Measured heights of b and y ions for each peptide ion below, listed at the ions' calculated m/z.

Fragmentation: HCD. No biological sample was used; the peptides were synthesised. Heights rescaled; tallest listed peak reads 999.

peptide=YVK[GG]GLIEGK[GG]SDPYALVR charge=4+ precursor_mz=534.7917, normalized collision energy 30
picco 175.12: 200 (y1)
picco 194.14: 30 (y3 2+)
picco 229.66: 40 (y4 2+)
picco 263.14: 70 (b2)
picco 274.19: 220 (y2)
picco 359.72: 290 (y6 2+)
picco 387.27: 440 (y3)
picco 458.31: 999 (y4)
picco 505.28: 90 (b3)
picco 581.81: 70 (y9 2+)
picco 610.33: 180 (y10 2+)
picco 621.37: 220 (y5)
picco 658.37: 50 (y16 3+)
picco 674.85: 70 (y11 2+)
picco 675.38: 579 (b5)
picco 709.87: 210 (b11 2+)
picco 718.42: 519 (y6)
picco 758.39: 120 (b12 2+)
picco 788.47: 270 (b6)
picco 833.45: 130 (y7)
picco 917.51: 90 (b7)
picco 920.48: 160 (y8)

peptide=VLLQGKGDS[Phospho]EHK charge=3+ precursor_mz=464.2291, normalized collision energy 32
picco 147.11: 320 (y1)
picco 213.16: 999 (b2)
picco 284.17: 360 (y2)
picco 326.24: 50 (b3)
picco 413.21: 60 (y3)
picco 469.19: 250 (y8 2+)
picco 533.22: 130 (y9 2+)
picco 580.21: 110 (y4)
picco 589.76: 679 (y10 2+)
picco 646.31: 300 (y11 2+)
picco 752.26: 300 (y6)
picco 880.36: 60 (y7)
picco 937.38: 430 (y8)

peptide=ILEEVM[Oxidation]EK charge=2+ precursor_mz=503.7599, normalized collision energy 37
picco 147.11: 197 (y1)
picco 227.18: 492 (b2)
picco 276.16: 324 (y2)
picco 356.22: 28 (b3)
picco 423.19: 999 (y3)
picco 522.26: 549 (y4)
picco 651.30: 436 (y5)
picco 780.34: 900 (y6)
picco 893.43: 422 (y7)

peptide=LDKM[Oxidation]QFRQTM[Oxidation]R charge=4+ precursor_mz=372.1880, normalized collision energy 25
picco 175.12: 20 (y1)
picco 229.12: 10 (b2)
picco 354.18: 30 (y5 2+)
picco 419.88: 240 (y9 3+)
picco 423.20: 50 (y3)
picco 427.72: 80 (y6 2+)
picco 458.22: 999 (y10 3+)
picco 491.75: 90 (y7 2+)
picco 551.26: 10 (y4)
picco 565.27: 190 (y8 2+)

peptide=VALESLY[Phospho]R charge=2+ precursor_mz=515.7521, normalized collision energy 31
picco 171.11: 490 (b2)
picco 175.12: 60 (y1)
picco 284.20: 110 (b3)
picco 413.24: 20 (b4)
picco 418.15: 110 (y2)
picco 430.70: 60 (y6 2+)
picco 531.23: 130 (y3)
picco 618.26: 999 (y4)
picco 747.31: 529 (y5)
picco 860.39: 669 (y6)
picco 931.43: 340 (y7)

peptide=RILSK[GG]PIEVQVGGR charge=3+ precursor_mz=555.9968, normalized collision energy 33
picco 175.12: 60 (y1)
picco 232.14: 20 (y2)
picco 270.19: 30 (b2)
picco 289.16: 270 (y3)
picco 308.18: 10 (y6 2+)
picco 356.73: 50 (b5 2+)
picco 383.28: 210 (b3)
picco 388.23: 400 (y4)
picco 405.25: 140 (b6 2+)
picco 461.80: 130 (b7 2+)
picco 470.31: 200 (b4)
picco 477.77: 140 (y9 2+)
picco 516.29: 589 (y5)
picco 526.32: 130 (b8 2+)
picco 575.85: 50 (b9 2+)
picco 598.84: 10 (y10 2+)
picco 615.36: 829 (y6)
picco 639.88: 10 (b10 2+)
picco 712.45: 599 (b5)
picco 744.40: 999 (y7)
picco 857.48: 190 (y8)
picco 922.58: 70 (b7)
picco 954.54: 440 (y9)
picco 1051.63: 90 (b8)
picco 1150.69: 20 (b9)

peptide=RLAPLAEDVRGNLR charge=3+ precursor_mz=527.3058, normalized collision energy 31
picco 175.12: 29 (y1)
picco 357.72: 999 (y6 2+)
picco 415.24: 29 (y7 2+)
picco 712.40: 29 (y13 2+)
picco 866.47: 206 (b8)